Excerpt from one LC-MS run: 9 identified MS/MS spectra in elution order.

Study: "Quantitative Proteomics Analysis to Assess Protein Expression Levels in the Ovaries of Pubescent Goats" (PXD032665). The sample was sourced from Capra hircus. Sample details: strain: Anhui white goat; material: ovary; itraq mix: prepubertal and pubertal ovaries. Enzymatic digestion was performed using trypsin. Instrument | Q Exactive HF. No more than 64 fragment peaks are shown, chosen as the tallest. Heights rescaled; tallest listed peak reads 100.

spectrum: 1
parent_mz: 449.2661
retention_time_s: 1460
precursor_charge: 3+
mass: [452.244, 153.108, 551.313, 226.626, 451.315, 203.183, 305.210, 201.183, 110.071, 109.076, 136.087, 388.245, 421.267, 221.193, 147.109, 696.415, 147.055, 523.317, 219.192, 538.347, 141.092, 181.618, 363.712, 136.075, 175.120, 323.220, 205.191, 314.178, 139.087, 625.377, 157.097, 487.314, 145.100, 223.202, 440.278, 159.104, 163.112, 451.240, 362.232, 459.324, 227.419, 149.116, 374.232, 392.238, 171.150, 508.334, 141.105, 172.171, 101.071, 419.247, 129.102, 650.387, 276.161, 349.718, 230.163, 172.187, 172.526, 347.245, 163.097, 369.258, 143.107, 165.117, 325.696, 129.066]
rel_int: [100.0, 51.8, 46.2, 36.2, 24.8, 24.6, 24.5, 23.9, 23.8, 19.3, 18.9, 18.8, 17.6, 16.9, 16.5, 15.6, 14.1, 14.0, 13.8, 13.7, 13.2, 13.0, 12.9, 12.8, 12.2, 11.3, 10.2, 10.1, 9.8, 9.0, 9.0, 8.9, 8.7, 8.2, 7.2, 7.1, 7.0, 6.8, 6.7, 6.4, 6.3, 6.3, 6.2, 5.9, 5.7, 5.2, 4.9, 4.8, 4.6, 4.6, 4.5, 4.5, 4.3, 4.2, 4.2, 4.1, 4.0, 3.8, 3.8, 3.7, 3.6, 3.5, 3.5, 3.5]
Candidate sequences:
1. (+304.21)-M(+15.99)VVASSK(+304.21) (prob. 0.99)
Chemical formula: C44[13C]14H104N14[15N]2O17S; Precursor error: -9.8 ppm; Bond coverage: 6 of 6; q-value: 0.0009; Neutral mass: 1344.776 Da; Residues the ladder does not order: none
Fragment matches: 305.210: cleaved tag, 451.315: y1, 452.244: b1, 487.314: b2-CH4SO, 523.317: a2, 538.347: y2, 551.313: b2, 625.377: y3, 650.387: b3, 696.415: y4

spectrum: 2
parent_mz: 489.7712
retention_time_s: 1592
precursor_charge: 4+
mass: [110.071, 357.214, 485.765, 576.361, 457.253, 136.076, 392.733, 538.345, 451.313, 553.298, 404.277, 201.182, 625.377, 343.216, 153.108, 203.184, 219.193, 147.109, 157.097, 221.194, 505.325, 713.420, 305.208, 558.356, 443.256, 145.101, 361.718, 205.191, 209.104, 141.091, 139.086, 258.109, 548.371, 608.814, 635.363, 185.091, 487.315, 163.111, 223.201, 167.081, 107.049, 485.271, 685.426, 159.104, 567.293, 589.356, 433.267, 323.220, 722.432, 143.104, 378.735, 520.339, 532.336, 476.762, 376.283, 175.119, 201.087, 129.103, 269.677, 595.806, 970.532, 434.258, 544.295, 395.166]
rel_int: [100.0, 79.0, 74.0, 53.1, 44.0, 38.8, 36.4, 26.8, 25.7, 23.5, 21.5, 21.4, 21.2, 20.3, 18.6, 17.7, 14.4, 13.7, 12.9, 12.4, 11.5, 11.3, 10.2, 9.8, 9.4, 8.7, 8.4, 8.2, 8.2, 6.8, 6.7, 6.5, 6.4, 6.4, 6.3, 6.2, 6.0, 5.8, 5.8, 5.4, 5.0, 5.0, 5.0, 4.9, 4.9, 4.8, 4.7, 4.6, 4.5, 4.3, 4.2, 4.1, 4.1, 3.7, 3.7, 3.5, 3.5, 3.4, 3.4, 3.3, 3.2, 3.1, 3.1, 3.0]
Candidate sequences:
1. (+304.21)-VTAHAEGYTPSSK(+304.21) (prob. 0.99)
Chemical formula: C72[13C]14H138N22[15N]2O27; Precursor error: -0.9 ppm; Bond coverage: 12 of 12; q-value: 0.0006; Neutral mass: 1955.056 Da; Residues the ladder does not order: none
Fragment matches: 110.071: imm(H), 136.076: imm(Y), 157.097: int(PS-CO), 167.081: int(PS-H2O), 185.091: int(PS), 201.087: int(AE), 209.104: int(AH), 269.677: y2 2+, 305.208: cleaved tag, 357.214: b4 2+, 361.718: y4 2+, 376.283: a1, 392.733: b5 2+, 395.166: int(HAEG), 404.277: b1, 451.313: y1, 457.253: b6 2+, 476.762: b7-H2O 2+, 485.271: prec-H2O 4+, 485.765: b7 2+, 487.315: b2-H2O, 505.325: b2, 520.339: y2-H2O, 538.345: y2, 548.371: a3, 558.356: b3-H2O, 567.293: b8 2+, 576.361: b3, 608.814: b9-H2O 2+, 625.377: y3, 685.426: a4, 713.420: b4, 722.432: y4

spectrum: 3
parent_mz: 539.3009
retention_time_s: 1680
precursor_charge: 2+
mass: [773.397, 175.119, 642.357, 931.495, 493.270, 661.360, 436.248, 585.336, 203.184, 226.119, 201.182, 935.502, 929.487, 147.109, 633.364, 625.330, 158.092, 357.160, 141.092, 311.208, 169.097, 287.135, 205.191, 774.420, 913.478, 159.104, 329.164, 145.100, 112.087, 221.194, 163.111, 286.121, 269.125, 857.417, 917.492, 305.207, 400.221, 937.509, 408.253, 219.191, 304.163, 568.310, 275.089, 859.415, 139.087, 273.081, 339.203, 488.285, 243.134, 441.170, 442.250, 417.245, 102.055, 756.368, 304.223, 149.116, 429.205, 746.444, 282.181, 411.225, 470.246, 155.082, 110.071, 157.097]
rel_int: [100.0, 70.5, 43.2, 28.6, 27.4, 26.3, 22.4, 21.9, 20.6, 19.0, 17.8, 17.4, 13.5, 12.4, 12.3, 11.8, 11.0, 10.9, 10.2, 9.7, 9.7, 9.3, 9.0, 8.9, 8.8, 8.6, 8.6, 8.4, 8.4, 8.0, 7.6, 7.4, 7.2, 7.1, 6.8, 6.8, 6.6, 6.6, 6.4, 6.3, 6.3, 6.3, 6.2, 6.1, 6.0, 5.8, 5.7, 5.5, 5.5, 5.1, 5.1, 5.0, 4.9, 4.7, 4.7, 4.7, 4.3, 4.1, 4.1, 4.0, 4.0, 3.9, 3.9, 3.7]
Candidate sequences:
1. (+304.21)-MGPAIER (prob. 0.95)
Chemical formula: C39[13C]7H80N13[15N]O13S; Precursor error: -7.7 ppm; Bond coverage: 6 of 6; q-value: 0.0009; Neutral mass: 1076.587 Da; Residues the ladder does not order: none
Fragment matches: 102.055: imm(E), 112.087: imm(R-NH3), 158.092: y1-NH3, 175.119: y1, 226.119: int(GPA), 282.181: int(PAI), 287.135: y2-NH3, 304.163: y2, 339.203: int(GPAI), 400.221: y3-NH3, 408.253: a1, 411.225: int(PAIE), 417.245: y3, 436.248: b1, 488.285: y4, 493.270: b2, 568.310: y5-NH3, 585.336: y5, 625.330: y6-NH3, 642.357: y6, 661.360: b4

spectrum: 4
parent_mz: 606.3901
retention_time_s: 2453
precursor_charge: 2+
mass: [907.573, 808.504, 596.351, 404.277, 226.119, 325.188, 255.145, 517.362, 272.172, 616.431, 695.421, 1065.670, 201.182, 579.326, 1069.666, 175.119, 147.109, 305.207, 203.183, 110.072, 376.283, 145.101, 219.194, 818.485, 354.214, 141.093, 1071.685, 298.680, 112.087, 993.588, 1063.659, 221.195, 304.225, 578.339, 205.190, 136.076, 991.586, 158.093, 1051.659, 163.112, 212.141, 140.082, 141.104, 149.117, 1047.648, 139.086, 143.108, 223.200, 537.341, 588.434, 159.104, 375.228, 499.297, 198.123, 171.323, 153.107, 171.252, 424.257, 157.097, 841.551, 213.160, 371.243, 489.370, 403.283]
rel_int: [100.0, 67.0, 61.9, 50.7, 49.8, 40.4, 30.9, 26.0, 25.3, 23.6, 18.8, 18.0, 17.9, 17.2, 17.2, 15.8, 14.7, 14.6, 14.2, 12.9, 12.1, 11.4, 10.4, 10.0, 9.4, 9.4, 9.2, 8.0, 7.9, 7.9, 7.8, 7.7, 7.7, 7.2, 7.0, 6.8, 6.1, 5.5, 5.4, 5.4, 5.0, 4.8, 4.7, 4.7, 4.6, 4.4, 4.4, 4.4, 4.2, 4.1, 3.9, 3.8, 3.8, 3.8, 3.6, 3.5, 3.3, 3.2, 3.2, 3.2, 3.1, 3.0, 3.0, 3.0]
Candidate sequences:
1. (+304.21)-VLVPQVPR (prob. 0.99)
Chemical formula: C49[13C]7H98N15[15N]O13; Precursor error: -4.0 ppm; Bond coverage: 7 of 7; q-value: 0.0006; Neutral mass: 1210.766 Da; Residues the ladder does not order: none
Fragment matches: 112.087: imm(R-NH3), 158.093: y1-NH3, 175.119: y1, 198.123: int(PQ-CO), 213.160: int(LV), 226.119: int(PQ), 255.145: y2-NH3, 272.172: y2, 298.680: y5 2+, 325.188: int(VPQ), 354.214: y3-NH3, 371.243: y3, 376.283: a1, 404.277: b1, 424.257: int(VPQV), 489.370: a2, 499.297: y4, 517.362: b2, 579.326: y5-NH3, 588.434: a3, 596.351: y5, 616.431: b3, 695.421: y6, 808.504: y7, 841.551: b5

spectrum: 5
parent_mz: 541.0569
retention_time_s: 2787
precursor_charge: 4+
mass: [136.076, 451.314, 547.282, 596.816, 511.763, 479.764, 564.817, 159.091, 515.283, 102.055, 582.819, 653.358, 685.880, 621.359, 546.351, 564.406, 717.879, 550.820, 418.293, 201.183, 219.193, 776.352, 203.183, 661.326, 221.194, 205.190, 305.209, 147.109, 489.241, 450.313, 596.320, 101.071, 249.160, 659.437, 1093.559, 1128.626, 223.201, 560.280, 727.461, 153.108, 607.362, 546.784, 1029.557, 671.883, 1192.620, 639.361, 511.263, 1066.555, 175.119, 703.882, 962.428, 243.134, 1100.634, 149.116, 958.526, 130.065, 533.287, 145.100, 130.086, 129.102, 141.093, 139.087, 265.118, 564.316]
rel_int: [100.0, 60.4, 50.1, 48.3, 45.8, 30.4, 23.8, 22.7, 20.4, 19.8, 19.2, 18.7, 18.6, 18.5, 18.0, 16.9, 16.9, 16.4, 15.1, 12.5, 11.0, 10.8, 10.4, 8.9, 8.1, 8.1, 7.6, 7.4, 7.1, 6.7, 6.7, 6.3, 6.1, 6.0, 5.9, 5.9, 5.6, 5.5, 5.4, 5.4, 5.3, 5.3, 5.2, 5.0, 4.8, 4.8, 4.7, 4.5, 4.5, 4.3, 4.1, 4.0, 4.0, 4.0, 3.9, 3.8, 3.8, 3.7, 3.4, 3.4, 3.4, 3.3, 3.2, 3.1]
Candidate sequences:
1. (+304.21)-GM(+15.99)LREDAVLEYLK(+304.21) (prob. 0.99)
Chemical formula: C82[13C]14H161N23[15N]2O28S; Precursor error: -4.1 ppm; Bond coverage: 7 of 12; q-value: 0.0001; Protein: Moesin (MSN, A0A452EEE2); Residues: 270-282; Neutral mass: 2160.198 Da; Residues the ladder does not order: G1-D6
Fragment matches: 102.055: imm(E), 136.076: imm(Y), 243.134: int(LE), 305.209: cleaved tag, 451.314: y1, 511.763: b6 2+, 547.282: b7 2+, 564.406: y2, 596.816: b8 2+, 653.358: b9 2+, 717.879: b10 2+, 727.461: y3, 958.526: b6-CH4SO, 1029.557: b7-CH4SO, 1093.559: b7, 1128.626: b8-CH4SO, 1192.620: b8
Probably co-isolated: (+304.21)-LQIWDTAGQER, charge 3, m/z 540.96; its peaks: 175.119: y1, 489.241: y4, 546.351: b2, 560.280: y5, 659.437: b3, 661.326: y6, 776.352: y7, 962.428: y8

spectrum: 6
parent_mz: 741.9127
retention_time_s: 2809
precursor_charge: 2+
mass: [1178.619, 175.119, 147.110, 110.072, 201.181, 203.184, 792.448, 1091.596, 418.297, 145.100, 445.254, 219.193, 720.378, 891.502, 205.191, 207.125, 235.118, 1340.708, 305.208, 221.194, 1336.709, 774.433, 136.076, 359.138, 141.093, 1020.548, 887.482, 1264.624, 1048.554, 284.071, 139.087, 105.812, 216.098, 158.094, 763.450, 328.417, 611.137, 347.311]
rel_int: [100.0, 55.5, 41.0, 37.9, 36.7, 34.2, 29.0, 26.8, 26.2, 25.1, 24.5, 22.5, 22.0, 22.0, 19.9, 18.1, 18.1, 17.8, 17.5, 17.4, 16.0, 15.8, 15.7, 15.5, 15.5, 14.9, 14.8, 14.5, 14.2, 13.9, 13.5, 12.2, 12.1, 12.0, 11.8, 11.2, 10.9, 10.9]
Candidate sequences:
1. (+304.21)-SAEQLTNFLR (prob. 0.99)
Chemical formula: C58[13C]7H107N18[15N]O20; Precursor error: -2.5 ppm; Bond coverage: 6 of 9; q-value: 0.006; Neutral mass: 1481.811 Da; Residues the ladder does not order: L5-N7, F8-L9
Fragment matches: 158.094: y1-NH3, 175.119: y1, 720.378: b4, 763.450: y6, 891.502: y7, 1020.548: y8, 1048.554: b7, 1091.596: y9, 1178.619: b8-NH3

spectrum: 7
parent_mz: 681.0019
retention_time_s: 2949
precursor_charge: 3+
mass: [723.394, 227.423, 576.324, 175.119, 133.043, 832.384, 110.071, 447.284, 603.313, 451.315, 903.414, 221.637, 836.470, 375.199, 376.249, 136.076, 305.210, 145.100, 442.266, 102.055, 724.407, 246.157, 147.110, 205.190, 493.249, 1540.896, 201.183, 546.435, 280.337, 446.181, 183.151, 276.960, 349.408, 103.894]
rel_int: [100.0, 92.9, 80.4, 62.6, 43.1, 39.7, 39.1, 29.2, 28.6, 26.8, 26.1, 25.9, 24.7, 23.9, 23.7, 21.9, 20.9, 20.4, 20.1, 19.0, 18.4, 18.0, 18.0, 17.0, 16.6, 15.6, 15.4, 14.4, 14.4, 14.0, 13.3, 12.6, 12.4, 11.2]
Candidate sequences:
1. (+304.21)-AAEFLAAC(+57.02)AGGDLDEAR (prob. 0.99)
Chemical formula: C79[13C]7H137N24[15N]O30S; Precursor error: -2.5 ppm; Bond coverage: 11 of 16; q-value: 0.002; Protein: Protein phosphatase 1 regulatory subunit (PPP1R12C, A0A452F158); Residues: 52-68; Neutral mass: 2039.984 Da; Residues the ladder does not order: A6-C8, G10-D12, L13-D14
Fragment matches: 102.055: imm(E), 133.043: imm(C(cam)), 175.119: y1, 246.157: y2, 305.210: cleaved tag, 375.199: y3, 376.249: b1, 447.284: b2, 576.324: b3, 603.313: y5, 723.394: b4, 832.384: y8, 836.470: b5, 903.414: y9

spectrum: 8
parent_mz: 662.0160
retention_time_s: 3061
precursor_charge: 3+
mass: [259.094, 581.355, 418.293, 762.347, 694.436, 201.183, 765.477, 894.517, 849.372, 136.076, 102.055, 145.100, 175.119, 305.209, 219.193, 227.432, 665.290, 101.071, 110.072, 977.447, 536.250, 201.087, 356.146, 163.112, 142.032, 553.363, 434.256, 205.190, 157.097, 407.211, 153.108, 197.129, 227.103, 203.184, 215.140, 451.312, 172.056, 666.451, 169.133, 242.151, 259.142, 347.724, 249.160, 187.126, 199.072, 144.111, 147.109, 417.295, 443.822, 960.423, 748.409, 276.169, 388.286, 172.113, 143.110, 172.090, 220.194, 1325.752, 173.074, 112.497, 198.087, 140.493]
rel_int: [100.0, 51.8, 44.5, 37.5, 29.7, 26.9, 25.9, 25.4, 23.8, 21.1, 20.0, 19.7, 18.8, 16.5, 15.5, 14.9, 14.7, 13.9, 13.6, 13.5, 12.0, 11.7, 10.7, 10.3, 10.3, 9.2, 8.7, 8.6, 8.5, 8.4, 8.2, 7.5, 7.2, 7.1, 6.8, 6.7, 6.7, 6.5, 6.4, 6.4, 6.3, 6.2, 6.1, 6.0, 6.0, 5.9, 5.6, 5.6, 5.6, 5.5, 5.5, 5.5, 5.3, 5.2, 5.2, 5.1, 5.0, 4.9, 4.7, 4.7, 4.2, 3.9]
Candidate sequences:
1. (+304.21)-LYLAELQSPEEMTR (prob. 0.99)
Chemical formula: C80[13C]7H142N21[15N]O28S; Precursor error: -1.4 ppm; Bond coverage: 13 of 13; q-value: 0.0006; Neutral mass: 1983.026 Da; Residues the ladder does not order: none
Fragment matches: 101.071: imm(Q), 102.055: imm(E), 136.076: imm(Y), 175.119: y1, 201.087: int(AE), 227.103: int(PE), 242.151: int(LQ), 259.094: int(EE), 259.142: y2-NH3, 276.169: y2, 305.209: cleaved tag, 356.146: int(PEE), 407.211: y3, 418.293: b1, 536.250: y4, 553.363: a2, 581.355: b2, 665.290: y5, 666.451: a3, 694.436: b3, 762.347: y6, 765.477: b4, 849.372: y7, 894.517: b5, 960.423: y8-NH3, 977.447: y8

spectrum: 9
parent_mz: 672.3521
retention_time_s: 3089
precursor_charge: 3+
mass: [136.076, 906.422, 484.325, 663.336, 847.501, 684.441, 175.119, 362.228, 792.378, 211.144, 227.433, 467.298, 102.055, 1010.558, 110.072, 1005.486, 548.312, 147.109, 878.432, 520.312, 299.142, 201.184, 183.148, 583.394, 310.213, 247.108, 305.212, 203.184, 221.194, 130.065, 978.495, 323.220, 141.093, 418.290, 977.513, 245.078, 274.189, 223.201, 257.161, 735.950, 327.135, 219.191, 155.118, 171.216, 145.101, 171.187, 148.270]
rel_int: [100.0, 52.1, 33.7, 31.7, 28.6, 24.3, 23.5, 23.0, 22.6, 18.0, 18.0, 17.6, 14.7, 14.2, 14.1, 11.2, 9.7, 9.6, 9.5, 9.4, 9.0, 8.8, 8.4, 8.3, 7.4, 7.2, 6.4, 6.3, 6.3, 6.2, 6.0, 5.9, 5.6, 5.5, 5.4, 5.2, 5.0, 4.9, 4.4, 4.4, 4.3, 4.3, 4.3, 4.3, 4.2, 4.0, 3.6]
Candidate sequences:
1. (+304.21)-GWDENVYYTVPLVR (prob. 0.99)
Chemical formula: C87[13C]7H139N22[15N]O26; Precursor error: -6.1 ppm; Bond coverage: 12 of 13; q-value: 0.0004; Neutral mass: 2014.034 Da; Residues the ladder does not order: P11-L12
Fragment matches: 102.055: imm(E), 136.076: imm(Y), 175.119: y1, 183.148: int(PL-CO), 211.144: int(PL), 245.078: int(DE), 257.161: y2-NH3, 274.189: y2, 305.212: cleaved tag, 310.213: int(VPL), 327.135: int(YY), 362.228: b1, 467.298: y4-NH3, 484.325: y4, 520.312: a2, 548.312: b2, 583.394: y5, 663.336: b3, 684.441: y6, 792.378: b4, 847.501: y7, 878.432: a5, 906.422: b5, 1005.486: b6, 1010.558: y8